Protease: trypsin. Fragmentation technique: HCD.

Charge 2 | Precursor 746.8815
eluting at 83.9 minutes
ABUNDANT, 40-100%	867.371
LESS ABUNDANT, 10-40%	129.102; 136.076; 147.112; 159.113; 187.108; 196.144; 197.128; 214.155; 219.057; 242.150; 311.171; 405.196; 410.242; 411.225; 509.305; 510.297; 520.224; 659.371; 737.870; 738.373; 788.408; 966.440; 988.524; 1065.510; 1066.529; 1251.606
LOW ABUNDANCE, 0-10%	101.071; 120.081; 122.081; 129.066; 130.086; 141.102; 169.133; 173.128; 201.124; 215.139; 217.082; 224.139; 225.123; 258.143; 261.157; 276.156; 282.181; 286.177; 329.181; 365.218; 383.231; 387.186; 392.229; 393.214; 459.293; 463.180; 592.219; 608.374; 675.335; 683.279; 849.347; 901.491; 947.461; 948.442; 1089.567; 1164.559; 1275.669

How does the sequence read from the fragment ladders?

The uncharged mass of the precursor at m/z 746.8815 (2+) is 1491.748 Da.

y series, read from the C-terminus, beginning at water plus a proton (19.018):
y1 147.112: +128.094 = K
y2 276.156: +129.044 = E
y3 405.196: +129.040 = E
y4 520.224: +115.028 = perhaps D
y5 683.279: +163.055 = Y
y7 867.371: +184.092 = possibly P + S
y8 966.440: +99.069 = V
y9 1065.510: +99.070 = V
y? 1251.606: +186.096 = possibly W, or S + V
Final y -> MH+: 241.15 = possibly L/I + Q

b series, N-terminal residue first, counted from a proton (1.007):
b2 242.150: +241.143 = possibly L/I + Q
b3 329.181: +87.031 = S

The complement of y 1065.510 lies 99.07 from b 329.181: V

That gives [241.143]SVVV[184.092]Y[115.028]EEK; these steps do not settle the rest.

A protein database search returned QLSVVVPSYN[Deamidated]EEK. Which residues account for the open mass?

241.143: QL, 241.143 by calculation
184.092: PS, 184.085 by calculation
115.028: N[Deamidated], 115.027 by calculation
The peptide's calculated mass is 1491.746 Da.

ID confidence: 0.99
Marked peaks: [(867.371, "y7"), (214.155, "a2"), (966.440, "y8"), (159.113, "SV-CO internal"), (1065.510, "y9"), (242.150, "b2"), (197.128, "VP internal"), (411.225, "b4-NH3"), (520.224, "y4"), (1251.606, "y11"), (311.171, "b3-H2O"), (738.373, "p-NH3++"), (187.108, "SV internal"), (129.102, "y1-H2O"), (147.112, "y1"), (410.242, "b4-H2O"), (509.305, "b5-H2O"), (405.196, "y3"), (737.870, "p-H2O++"), (136.076, "imm(Y)"), (510.297, "b5-NH3"), (329.181, "b3"), (173.128, "LS-CO internal"), (130.086, "y1-NH3"), (224.139, "b2-H2O"), (608.374, "b6-H2O"), (463.180, "PSYN[Deamidated] internal"), (276.156, "y2"), (225.123, "b2-NH3"), (101.071, "a1"), (387.186, "y3-H2O"), (286.177, "SVV internal"), (169.133, "VP-CO internal"), (201.124, "LS internal"), (258.143, "y2-H2O"), (683.279, "y5")]